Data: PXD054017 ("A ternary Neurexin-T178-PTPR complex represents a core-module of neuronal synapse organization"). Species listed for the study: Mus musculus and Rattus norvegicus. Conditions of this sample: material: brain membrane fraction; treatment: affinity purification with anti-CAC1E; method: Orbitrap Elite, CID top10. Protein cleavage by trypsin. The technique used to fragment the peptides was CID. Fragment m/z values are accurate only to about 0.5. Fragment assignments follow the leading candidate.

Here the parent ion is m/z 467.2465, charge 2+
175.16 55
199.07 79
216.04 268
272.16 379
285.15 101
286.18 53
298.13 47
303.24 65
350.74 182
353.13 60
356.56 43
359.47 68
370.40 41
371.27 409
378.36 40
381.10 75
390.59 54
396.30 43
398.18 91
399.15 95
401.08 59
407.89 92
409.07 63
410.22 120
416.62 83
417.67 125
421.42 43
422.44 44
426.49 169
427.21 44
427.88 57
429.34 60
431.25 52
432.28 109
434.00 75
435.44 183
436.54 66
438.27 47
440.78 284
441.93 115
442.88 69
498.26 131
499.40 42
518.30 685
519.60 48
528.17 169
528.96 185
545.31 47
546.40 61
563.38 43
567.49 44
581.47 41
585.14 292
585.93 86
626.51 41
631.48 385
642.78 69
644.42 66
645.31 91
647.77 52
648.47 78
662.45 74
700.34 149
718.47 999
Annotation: y1 175.16 | b2-NH3 199.07 | b2 216.04 | y2 272.16 | b3-H2O 285.15 | b3 303.24 | y3 371.27 | b4-H2O 398.18 | b4-NH3 399.15 | y7-H2O(2+) 407.89 | y4 518.30 | b5-H2O 545.31 | b5 563.38 | y5 631.48 | b6-H2O 644.42 | b6-NH3 645.31 | b6 662.45 | y6 718.47
Proposed peptide: TNSLM[+15.9949]VPR (almost certain)
Monoisotopic mass: 932.4750 Da | Mass error: +3.7 ppm | Share of listed intensity explained: 50% | Neutral mass: 932.478 Da | Order not fixed by the main ion series: T1-N2